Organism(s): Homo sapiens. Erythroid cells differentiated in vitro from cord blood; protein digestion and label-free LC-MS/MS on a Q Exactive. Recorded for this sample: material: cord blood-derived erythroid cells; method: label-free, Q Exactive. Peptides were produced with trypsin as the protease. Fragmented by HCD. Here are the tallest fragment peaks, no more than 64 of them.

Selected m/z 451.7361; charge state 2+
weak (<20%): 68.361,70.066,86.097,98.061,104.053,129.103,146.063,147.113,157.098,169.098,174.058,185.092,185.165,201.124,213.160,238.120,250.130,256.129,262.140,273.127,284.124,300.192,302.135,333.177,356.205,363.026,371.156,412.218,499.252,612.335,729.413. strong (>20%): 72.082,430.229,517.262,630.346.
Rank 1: [+42.0106]-MVLSPADK, probability 0.99
Elemental formula: C39H67N9O13S
Share of listed intensity explained: 97%
Observed mass: 901.458 Da
Order taken from the database: none
Interpreted peaks:
| m/z | ion |
|---|---|
| 72.082 | V immonium |
| 517.262 | y5 |
| 430.229 | y4 |
| 630.346 | y6 |
| 146.063 | a1 |
| 185.165 | int. VL-CO |
| 273.127 | b2 |
| 104.053 | M immonium |
| 174.058 | b1 |
| 86.097 | L/I immonium |
| 213.160 | int. VL |
| 262.140 | y2 |
| 729.413 | y7 |
| 284.124 | int. PAD |
| 499.252 | y5-H2O |
| 371.156 | int. SPAD |
| 412.218 | y4-H2O |
| 612.335 | y6-H2O |
| 333.177 | y3 |
| 147.113 | y1 |
| 70.066 | P immonium |
| 256.129 | int. SPA |
| 185.092 | int. SP |
| 129.103 | y1-H2O |
| 157.098 | int. SP-CO |
| 300.192 | int. VLS |
| 250.130 | y5-H2O²⁺ |
| 201.124 | int. LS |
| 169.098 | int. PA |
| 238.120 | int. SPA-H2O |
| 356.205 | y7-H2O²⁺ |